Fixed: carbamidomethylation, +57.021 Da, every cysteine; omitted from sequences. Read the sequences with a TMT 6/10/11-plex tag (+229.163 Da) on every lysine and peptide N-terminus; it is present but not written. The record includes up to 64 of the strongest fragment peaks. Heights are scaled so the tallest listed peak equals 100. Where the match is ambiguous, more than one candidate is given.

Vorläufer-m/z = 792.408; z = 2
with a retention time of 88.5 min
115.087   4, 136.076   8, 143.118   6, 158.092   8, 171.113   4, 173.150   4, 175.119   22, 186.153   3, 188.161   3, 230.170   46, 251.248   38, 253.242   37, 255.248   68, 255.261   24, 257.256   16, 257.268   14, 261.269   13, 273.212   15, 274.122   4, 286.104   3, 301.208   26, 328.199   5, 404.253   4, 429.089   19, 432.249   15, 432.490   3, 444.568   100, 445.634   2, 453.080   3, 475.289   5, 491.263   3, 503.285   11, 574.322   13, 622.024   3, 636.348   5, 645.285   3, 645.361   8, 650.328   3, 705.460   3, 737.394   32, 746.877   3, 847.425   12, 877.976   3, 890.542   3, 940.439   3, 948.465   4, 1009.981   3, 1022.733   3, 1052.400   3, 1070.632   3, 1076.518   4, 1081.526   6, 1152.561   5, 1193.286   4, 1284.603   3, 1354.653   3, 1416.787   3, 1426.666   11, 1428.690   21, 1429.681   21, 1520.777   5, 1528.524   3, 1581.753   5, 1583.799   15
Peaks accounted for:
m/z 136.08: Imm-Y
m/z 158.09: y1-NH3
m/z 175.12: y1
m/z 230.17: tag ion
m/z 273.21: a1
m/z 274.12: MAA internal
m/z 301.21: b1
m/z 328.20: y3-NH3
m/z 404.25: a2
m/z 432.25: b2
m/z 475.29: a3
m/z 491.26: y4-NH3
m/z 503.29: b3
m/z 574.32: b4
m/z 636.35: y6
m/z 645.36: b5
m/z 737.39: y7
m/z 847.43: b7
m/z 948.47: b8
m/z 1076.52: b10
m/z 1081.53: y11
m/z 1152.56: y12
m/z 1583.80: p
Top candidate: AMAAASDTAGYGIR (prob. 99%)
Calculated monoisotopic mass: 1582.7976 Da | Intensity explained: 37% | Bonds covered: 9 of 13 | Protein's organism: Cyprinodon variegatus | Precursor neutral mass: 1582.801 Da | Order taken from the database: S6-D7, A9-G10, Y11-I13

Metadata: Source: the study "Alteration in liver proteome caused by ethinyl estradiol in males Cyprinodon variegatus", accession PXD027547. organism=Cyprinodon variegatus. Sample conditions: run type: fraction series; material: liver; sex: male; TMT mix: 5 ethinyl estradiol 100 ng/L pools and 5 solvent control (DMSO) pools; time: 7 days exposure. The protease used was trypsin. Spectra were acquired on LTQ Orbitrap Elite.